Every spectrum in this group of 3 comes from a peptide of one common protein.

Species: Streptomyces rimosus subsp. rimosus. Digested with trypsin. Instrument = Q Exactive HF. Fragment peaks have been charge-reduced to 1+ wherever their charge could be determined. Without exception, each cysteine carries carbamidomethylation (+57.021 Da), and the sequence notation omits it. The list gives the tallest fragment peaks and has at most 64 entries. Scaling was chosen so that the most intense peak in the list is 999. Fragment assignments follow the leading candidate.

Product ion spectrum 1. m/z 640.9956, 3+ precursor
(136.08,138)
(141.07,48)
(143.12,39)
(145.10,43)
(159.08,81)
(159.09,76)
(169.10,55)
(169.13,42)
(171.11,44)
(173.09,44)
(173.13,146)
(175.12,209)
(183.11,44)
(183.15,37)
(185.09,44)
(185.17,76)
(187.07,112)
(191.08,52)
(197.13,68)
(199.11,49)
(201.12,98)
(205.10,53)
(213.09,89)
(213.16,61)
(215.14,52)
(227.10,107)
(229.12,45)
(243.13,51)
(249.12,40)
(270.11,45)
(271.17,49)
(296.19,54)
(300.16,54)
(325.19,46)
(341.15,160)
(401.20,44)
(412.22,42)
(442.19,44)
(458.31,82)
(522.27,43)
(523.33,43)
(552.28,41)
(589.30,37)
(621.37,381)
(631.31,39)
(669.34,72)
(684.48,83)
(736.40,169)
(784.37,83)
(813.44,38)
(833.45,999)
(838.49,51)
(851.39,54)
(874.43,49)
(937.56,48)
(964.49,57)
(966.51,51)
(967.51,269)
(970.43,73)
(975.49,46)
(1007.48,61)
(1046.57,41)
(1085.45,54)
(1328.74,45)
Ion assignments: 175.12 is y1 | 458.31 is y4 | 621.37 is y5 | 736.40 is y6 | 833.45 is y7 | 1046.57 is y9 | 187.07 is b2 | 300.16 is b3 | 401.20 is b4 | 271.17 is y2-NH3 | 631.31 is b6-H2O | 159.08 is a2 | 143.12 is int GI-CO | 169.13 is int VP-CO | 171.11 is int GI | 185.09 is int PD-CO | 197.13 is int VP | 199.11 is int TP | 213.09 is int PD | 215.14 is int LT | 227.10 is int PE | 243.13 is int EL | 249.12 is int TF | 341.15 is int PEN | 442.19 is int TPEN | 136.08 is Imm-Y
Candidate peptides:
- GELTFTPENVPDYGILR - confident

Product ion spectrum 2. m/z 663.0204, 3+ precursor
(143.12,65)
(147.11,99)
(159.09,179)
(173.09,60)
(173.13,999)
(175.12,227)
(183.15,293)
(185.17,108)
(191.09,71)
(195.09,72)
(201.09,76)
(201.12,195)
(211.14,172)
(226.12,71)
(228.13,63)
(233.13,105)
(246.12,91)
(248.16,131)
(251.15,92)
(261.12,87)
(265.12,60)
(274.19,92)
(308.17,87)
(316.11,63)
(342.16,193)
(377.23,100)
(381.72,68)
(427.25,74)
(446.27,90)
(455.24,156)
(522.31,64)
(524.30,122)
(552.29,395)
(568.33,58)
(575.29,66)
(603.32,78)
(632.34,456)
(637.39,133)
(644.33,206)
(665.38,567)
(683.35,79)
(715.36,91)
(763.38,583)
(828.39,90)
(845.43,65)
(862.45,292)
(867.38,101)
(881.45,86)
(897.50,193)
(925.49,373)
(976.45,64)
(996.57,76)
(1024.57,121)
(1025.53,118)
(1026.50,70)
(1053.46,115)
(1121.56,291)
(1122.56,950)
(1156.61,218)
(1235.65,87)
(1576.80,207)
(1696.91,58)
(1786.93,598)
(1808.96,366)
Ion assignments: 147.11 is y1 | 446.27 is y4 | 632.34 is y6 | 763.38 is y7 | 862.45 is y8 | 1122.56 is y10 | 1235.65 is y11 | 1576.80 is y14 | 1786.93 is y16 | 201.12 is b2 | 173.13 is a2 | 183.15 is int IP-CO | 195.09 is int GH | 211.14 is int IP | 233.13 is int PY-CO | 251.15 is int HL | 261.12 is int PY | 308.17 is int GHL | 342.16 is int FGH | 455.24 is int LFGH | 552.29 is int PLFGH | 665.38 is int PLFGHL
Candidate peptides:
- SIPLFGHLPYVMGEGNKK - confident

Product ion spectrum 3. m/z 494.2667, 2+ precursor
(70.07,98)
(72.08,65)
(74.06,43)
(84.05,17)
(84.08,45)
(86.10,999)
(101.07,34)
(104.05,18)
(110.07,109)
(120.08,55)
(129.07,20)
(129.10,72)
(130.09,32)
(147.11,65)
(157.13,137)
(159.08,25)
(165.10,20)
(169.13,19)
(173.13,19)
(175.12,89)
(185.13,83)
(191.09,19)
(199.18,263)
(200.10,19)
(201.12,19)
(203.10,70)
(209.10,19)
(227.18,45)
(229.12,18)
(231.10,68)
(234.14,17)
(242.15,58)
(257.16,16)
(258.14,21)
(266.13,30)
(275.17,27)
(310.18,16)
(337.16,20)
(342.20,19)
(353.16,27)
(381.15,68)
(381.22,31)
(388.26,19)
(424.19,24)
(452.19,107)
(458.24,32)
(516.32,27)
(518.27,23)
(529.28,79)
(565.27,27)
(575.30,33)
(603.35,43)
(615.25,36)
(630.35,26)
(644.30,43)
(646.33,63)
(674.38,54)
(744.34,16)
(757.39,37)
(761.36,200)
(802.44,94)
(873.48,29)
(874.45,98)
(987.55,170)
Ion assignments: 147.11 is y1 | 310.18 is y2 | 381.22 is y3 | 518.27 is y4 | 575.30 is y5 | 646.33 is y6 | 761.36 is y7 | 874.45 is y8 | 227.18 is b2 | 342.20 is b3 | 129.10 is y1-H2O | 130.09 is y1-NH3 | 744.34 is y7-NH3 | 199.18 is a2 | 101.07 is int AG-CO | 129.07 is int AG | 201.12 is int LD-CO | 209.10 is int HA | 229.12 is int LD | 266.13 is int AGH | 337.16 is int AGHA | 381.15 is int DAGH | 84.08 is Imm-K-NH3 | 86.10 is Imm-L/I | 110.07 is Imm-H
Candidate peptides:
- LLDAGHAYK - confident

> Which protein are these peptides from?
Glutamate--tRNA ligase (gltX, A0ABY3YZH6).

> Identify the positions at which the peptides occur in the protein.
LLDAGHAYK (101-109), GELTFTPENVPDYGILR (174-190), SIPLFGHLPYVMGEGNKK (241-258).

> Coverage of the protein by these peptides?
44/492 residues (9%).